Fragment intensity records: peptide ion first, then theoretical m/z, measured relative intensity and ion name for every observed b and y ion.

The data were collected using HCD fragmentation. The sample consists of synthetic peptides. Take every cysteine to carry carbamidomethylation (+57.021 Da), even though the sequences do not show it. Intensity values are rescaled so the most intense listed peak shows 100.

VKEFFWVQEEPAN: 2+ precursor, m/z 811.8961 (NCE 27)
133.061	9	y1
204.098	7	y2
228.171	3	b2
301.151	100	y3
357.213	2	b3
430.193	6	y4
468.753	1	b7^2+
504.282	4	b4
532.782	1	b8^2+
559.236	2	y5
597.303	2	b9^2+
651.350	9	b5
661.824	2	b10^2+
687.294	9	y6
710.351	3	b11^2+
745.869	1	b12^2+
786.363	4	y7
837.429	12	b6
936.498	16	b7
972.442	3	y8
1064.556	5	b8
1119.510	1	y9
1193.599	6	b9
1322.642	31	b10
1419.694	1	b11
1490.731	2	b12

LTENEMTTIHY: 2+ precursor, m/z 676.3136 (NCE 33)
182.081	16	y1
215.139	24	b2
319.140	100	y2
432.224	18	y3
533.272	17	y4
587.267	4	b5
634.320	29	y5
765.360	31	y6
894.403	13	y7
1008.445	23	y8
1137.488	17	y9
1238.536	8	y10

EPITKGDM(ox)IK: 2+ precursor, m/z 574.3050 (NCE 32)
147.113	50	y1
227.103	10	b2
260.197	14	y2
340.187	3	b3
354.191	6	y6^2+
404.715	34	y7^2+
407.232	21	y3
441.234	4	b4
461.257	22	y8^2+
509.784	66	y9^2+
522.259	7	y4
569.329	1	b5
579.281	100	y5
626.351	2	b6
707.376	44	y6
741.378	2	b7
808.423	70	y7
888.413	2	b8
921.507	23	y8
1001.497	3	b9
1018.560	1	y9

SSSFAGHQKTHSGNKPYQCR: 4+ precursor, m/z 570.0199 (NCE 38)
175.071	21	b2
175.119	6	y1
262.103	4	b3
335.150	5	y2
362.166	17	y5^2+
416.196	4	y10^3+
426.213	5	y6^2+
463.208	12	y3
511.745	3	y8^2+
555.261	13	y9^2+
580.950	13	y14^3+
599.957	17	y15^3+
623.636	27	y16^3+
623.791	9	y10^2+
626.271	20	y4
628.294	4	b12^2+
672.659	16	y17^3+
674.315	8	y11^2+
701.669	20	y18^3+
723.324	100	y5
730.680	4	y19^3+
738.362	13	y12^2+
802.392	10	y13^2+
851.419	5	y6
870.921	3	y14^2+
899.432	6	y15^2+
934.950	8	y16^2+
965.462	5	y7
1022.484	8	y8
1109.516	9	y9
1246.575	3	y10
1347.622	2	y11

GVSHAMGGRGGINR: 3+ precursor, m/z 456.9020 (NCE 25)
157.097	10	b2
175.119	2	y1
244.129	3	b3
365.209	1	y7^2+
381.188	6	b4
393.720	7	y8^2+
427.208	2	b9^2+
452.225	7	b5
459.240	26	y9^2+
494.759	64	y10^2+
516.289	3	y5
540.772	1	b12^2+
563.288	31	y11^2+
583.266	1	b6
597.793	7	b13^2+
606.804	100	y12^2+

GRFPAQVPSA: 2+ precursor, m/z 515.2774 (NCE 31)
177.087	13	y2
274.140	100	y3
329.177	8	b6^2+
361.198	2	b3
373.208	5	y4
378.711	3	b7^2+
458.251	2	b4
529.288	7	b5
657.347	50	b6
756.415	84	b7

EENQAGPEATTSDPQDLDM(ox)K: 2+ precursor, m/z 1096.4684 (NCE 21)
147.113	4	y1
259.092	2	b2
294.148	28	y2
373.135	4	b3
409.175	40	y3
501.194	20	b4
522.259	19	y4
572.231	50	b5
629.253	21	b6
637.286	18	y5
765.345	3	y6
782.346	6	y14^2+
810.857	10	y15^2+
846.375	7	y16^2+
855.348	12	b8
862.398	100	y7
910.404	16	y17^2+
926.385	19	b9
967.426	27	y18^2+
977.424	30	y8
1027.433	15	b10
1031.947	2	y19^2+
1064.456	48	y9
1128.480	7	b11
1165.504	36	y10
1215.512	9	b12
1266.552	40	y11
1330.539	37	b13
1337.589	24	y12
1466.631	2	y13
1555.651	4	b15
1563.684	33	y14
1620.706	54	y15
1670.678	3	b16
1691.743	16	y16
1783.762	7	b17

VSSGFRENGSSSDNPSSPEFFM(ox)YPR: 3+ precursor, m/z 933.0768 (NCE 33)
175.119	31	y1
272.172	25	y2
435.235	26	y3
551.755	37	y8^2+
582.270	20	y4
687.313	16	y11^2+
712.805	15	b14^2+
729.339	23	y5
876.407	42	y6
877.416	31	b8
1005.450	21	y7
1021.470	19	b10
1102.503	100	y8
1189.535	37	y9
1310.561	72	b13
1424.604	77	b14

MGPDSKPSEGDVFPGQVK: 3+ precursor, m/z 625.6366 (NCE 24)
147.113	3	y1
189.069	14	b2
216.134	1	y4^2+
246.181	2	y2
264.661	16	y5^2+
286.122	2	b3
338.195	18	y6^2+
387.729	2	y7^2+
401.149	6	b4
431.261	4	y4
465.205	3	b9^2+
473.753	2	y9^2+
488.181	4	b5
528.314	92	y5
551.229	36	b11^2+
600.764	30	b12^2+
616.276	8	b6
630.317	8	y12^2+
674.298	13	b13^2+
675.382	56	y6
694.364	5	y13^2+
737.880	21	y14^2+
774.451	10	y7
795.394	12	y15^2+
815.364	2	b16^2+
843.920	45	y16^2+
872.431	100	y17^2+
929.403	4	b9
946.499	6	y9
986.425	2	b10
1101.452	11	b11
1162.574	1	y11
1200.520	10	b12
1259.627	5	y12
1347.589	3	b13

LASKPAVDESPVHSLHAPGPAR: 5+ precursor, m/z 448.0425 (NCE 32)
175.119	11	y1
185.128	11	b2
246.156	1	y2
249.145	44	y5^2+
284.664	3	y6^2+
343.209	12	y3
353.193	5	y7^2+
400.230	34	y4
413.563	5	y12^3+
442.574	5	y13^3+
453.251	5	y9^2+
497.283	100	y5
521.781	22	y10^2+
568.320	19	y6
571.315	5	y11^2+
612.983	12	y18^3+
612.992	12	b18^3+
619.841	21	y12^2+
663.357	12	y13^2+
664.350	2	b20^3+
705.379	14	y7
709.867	5	b14^2+
727.879	8	y14^2+
785.392	16	y15^2+
818.463	8	y8
834.926	10	y16^2+
834.939	10	b16^2+
870.445	8	y17^2+
870.457	8	b17^2+
905.495	10	y9
1042.554	4	y10

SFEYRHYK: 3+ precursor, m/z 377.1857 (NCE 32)
147.113	100	y1
235.108	18	b2
302.172	3	y4^2+
310.176	65	y2
364.150	1	b3
383.703	57	y5^2+
410.690	2	b6^2+
447.235	20	y3
448.225	80	y6^2+
521.759	37	y7^2+
603.336	17	y4
683.315	3	b5
766.399	45	y5
895.442	21	y6

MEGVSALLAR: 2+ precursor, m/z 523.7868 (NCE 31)
175.119	6	y1
246.156	4	y2
261.090	40	b2
315.700	1	y6^2+
318.112	31	b3
359.240	6	y3
417.180	2	b4
472.324	9	y4
543.361	14	y5
630.393	78	y6
729.462	9	y7
786.483	100	y8
915.526	27	y9

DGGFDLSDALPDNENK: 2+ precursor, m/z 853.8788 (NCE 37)
147.113	3	y1
173.056	15	b2
230.077	33	b3
261.156	17	y2
377.146	15	b4
390.198	5	y3
492.173	14	b5
504.241	24	y4
605.257	3	b6
619.268	7	y5
692.289	1	b7
716.321	100	y6
807.316	1	b8
829.405	11	y7
878.353	1	b9
900.442	7	y8
1015.469	5	y9
1102.501	11	y10
1215.585	2	y11
1330.612	2	y12